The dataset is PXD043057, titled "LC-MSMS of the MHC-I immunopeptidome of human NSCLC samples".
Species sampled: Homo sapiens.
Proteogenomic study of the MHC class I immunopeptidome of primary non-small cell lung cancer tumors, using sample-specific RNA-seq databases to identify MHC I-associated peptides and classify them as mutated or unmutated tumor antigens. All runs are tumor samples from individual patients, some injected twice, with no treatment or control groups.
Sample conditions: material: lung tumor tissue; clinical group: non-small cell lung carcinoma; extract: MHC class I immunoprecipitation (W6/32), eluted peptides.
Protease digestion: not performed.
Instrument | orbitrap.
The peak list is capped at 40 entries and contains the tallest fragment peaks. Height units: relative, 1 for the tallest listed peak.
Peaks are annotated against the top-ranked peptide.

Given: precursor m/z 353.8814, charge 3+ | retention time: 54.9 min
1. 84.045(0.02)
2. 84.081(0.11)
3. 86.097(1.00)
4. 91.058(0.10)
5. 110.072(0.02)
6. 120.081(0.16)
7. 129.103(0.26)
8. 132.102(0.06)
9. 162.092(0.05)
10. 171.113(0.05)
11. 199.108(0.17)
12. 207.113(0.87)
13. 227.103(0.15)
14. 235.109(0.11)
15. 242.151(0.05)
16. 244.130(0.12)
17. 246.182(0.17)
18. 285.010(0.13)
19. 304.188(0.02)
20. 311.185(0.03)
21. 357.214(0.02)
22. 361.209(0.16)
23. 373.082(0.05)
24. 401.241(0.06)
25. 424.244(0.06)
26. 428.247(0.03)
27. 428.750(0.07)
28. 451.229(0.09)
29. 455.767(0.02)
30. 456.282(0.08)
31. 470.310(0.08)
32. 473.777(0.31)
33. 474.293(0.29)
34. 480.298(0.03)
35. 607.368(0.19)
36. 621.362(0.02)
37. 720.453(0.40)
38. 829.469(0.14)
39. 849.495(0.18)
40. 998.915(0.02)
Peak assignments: 470.310 is y4+; 607.368 is y5+; 304.188 is y5++; 720.453 is y6+; 849.495 is y7+; 473.777 is y8++; 84.045 is imm E-H2O; 86.097 is imm L/I; 110.072 is imm H
Call: IPELHRPVV, very high, 99%
Chemical formula: C49H82N14O12
Monoisotopic mass: 1058.6237 Da
Error: -1.2 ppm
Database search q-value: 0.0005